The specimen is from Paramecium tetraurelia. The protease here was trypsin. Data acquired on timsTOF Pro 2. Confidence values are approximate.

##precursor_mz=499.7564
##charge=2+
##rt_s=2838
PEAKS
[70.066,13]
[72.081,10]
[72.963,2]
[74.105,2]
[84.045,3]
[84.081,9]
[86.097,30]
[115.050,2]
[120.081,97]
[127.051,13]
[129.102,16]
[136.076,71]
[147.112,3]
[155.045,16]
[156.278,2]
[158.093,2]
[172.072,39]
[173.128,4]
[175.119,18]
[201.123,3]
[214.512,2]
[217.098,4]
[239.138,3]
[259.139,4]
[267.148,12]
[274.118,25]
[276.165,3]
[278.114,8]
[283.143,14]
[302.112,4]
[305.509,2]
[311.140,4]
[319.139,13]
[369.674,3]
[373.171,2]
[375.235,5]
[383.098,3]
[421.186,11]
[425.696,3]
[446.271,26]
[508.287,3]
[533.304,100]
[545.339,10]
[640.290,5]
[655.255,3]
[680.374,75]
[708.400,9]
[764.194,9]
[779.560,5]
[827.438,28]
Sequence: GNFFSAVTR (very high, 99%)
Formula: C45H67N13O13
Precursor mass error: +0.1 ppm
Explained intensity: 59%
Bonds covered: 7 of 8
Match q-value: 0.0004
Neutral mass: 997.498 Da
Stretches of unproven order: G1-N2
Matched peaks: 175.119 is y1 +R, 276.165 is y2 +T, 375.235 is y3 +V, 446.271 is y4 +A, 533.304 is y5 +S, 680.374 is y6 +F, 827.438 is y7 +F, 172.072 is b2 +GN, 319.139 is b3 +F, 158.093 is y1-17, 259.139 is y2-17, 155.045 is b2-17, 302.112 is b3-17, 173.128 is int VT-28, 201.123 is int VT, 72.081 is immonium V, 120.081 is immonium F